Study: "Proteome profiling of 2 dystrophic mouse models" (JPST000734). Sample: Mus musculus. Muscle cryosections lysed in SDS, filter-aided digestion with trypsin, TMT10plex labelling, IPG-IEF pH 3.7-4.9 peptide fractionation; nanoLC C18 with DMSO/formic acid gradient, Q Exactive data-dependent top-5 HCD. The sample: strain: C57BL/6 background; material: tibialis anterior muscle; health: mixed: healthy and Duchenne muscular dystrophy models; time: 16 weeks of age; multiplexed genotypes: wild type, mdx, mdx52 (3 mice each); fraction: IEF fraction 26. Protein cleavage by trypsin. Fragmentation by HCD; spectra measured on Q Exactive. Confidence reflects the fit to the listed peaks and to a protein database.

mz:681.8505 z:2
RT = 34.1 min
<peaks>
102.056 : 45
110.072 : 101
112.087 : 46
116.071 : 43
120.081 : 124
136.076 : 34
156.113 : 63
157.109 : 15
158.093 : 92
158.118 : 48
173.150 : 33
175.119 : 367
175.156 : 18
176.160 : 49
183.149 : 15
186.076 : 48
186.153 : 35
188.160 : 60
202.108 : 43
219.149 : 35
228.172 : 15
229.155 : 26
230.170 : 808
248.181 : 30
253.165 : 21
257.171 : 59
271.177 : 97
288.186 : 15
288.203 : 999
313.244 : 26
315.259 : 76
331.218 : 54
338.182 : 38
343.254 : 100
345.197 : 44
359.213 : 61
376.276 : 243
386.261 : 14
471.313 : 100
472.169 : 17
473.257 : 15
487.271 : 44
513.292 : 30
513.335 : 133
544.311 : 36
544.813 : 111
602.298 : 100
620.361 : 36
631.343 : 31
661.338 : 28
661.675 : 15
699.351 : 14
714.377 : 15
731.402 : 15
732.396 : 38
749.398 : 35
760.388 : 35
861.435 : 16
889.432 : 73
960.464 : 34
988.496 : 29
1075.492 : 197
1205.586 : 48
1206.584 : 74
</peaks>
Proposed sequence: (tmt)-LQC(cam)EEADLR
How sure: 99%
Competing matches: none close
Modified residues: a TMT 6/10/11-plex tag on the N-terminus and carbamidomethylation on C3
Formula: C53[13C]4H96N15[15N]O20S
Calculated mass: 1361.6812 Da
Error: +3.8 ppm
Taxon: Mus musculus
Precursor neutral mass: 1361.686 Da
Order taken from the database: none
Fragment assignments: 102.06 = immonium E; 112.09 = immonium R-NH3; 157.11 = y1-H2O; 158.09 = y1-NH3; 175.12 = y1; 230.17 = whole tag; 271.18 = y2-NH3; 288.20 = y2; 315.26 = a1; 343.25 = b1; 471.31 = b2; 631.34 = b3; 732.40 = a4; 760.39 = b4; 861.44 = a5; 889.43 = b5; 960.46 = b6; 1075.49 = b7